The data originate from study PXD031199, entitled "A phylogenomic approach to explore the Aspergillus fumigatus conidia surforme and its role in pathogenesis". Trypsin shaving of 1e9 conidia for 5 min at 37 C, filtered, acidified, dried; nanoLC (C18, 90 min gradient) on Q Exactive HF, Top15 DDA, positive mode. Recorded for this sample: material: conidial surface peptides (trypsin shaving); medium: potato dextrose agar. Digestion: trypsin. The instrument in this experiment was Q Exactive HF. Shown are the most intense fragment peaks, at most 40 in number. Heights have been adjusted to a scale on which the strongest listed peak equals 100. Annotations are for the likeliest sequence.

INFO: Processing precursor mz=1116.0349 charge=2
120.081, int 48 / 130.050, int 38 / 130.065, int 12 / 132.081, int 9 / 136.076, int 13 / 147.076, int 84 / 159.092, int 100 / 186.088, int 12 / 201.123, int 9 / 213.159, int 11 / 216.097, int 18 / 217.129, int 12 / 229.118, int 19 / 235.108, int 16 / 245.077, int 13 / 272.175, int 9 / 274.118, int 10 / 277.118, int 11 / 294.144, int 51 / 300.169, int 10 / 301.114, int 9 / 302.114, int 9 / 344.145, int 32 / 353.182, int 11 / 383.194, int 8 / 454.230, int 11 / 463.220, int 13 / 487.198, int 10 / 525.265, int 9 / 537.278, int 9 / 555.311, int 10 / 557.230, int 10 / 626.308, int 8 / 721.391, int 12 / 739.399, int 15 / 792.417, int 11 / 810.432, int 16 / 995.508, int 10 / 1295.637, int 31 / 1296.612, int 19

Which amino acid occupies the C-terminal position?
Glutamine [Q].

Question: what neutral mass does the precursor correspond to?
The value is 2230.055 Da, the product of (m/z − 1.00728) and 2.

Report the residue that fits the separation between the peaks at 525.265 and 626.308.
Difference 101.043, in line with threonine (T) (residue mass 101.048).

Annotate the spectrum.
120.081: immonium F
130.050: y1-NH3
147.076: y1
159.092: immonium W
186.088: GQ internal
201.123: VE-CO internal
213.159: IV internal
229.118: VE internal
245.077: ED internal
272.175: WI-CO internal
274.118: DW-CO internal
277.118: y2-NH3
294.144: y2
300.169: WI internal
301.114: NAD internal
302.114: DW internal
344.145: VED internal
353.182: b4
383.194: PSPT internal
454.230: b5
525.265: b6
555.311: PTATLA internal
626.308: b7
721.391: b8-H2O
739.399: b8
792.417: b9-H2O
810.432: b9
995.508: b11
1295.637: b14

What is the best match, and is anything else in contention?
APSPTATLAGQNADWIVEDFQ - firm, 99%

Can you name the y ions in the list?
y1 and y2.

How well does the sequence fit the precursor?
The theoretical m/z is 1116.0344, which gives an error of +0.5 ppm.

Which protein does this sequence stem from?
Aspergillopepsin-2 (IFM60648_03537, A0ABQ1A2B5, Aspergillus lentulus), residues 195 to 215 (shared; other genes: 3).

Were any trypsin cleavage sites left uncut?
No, none.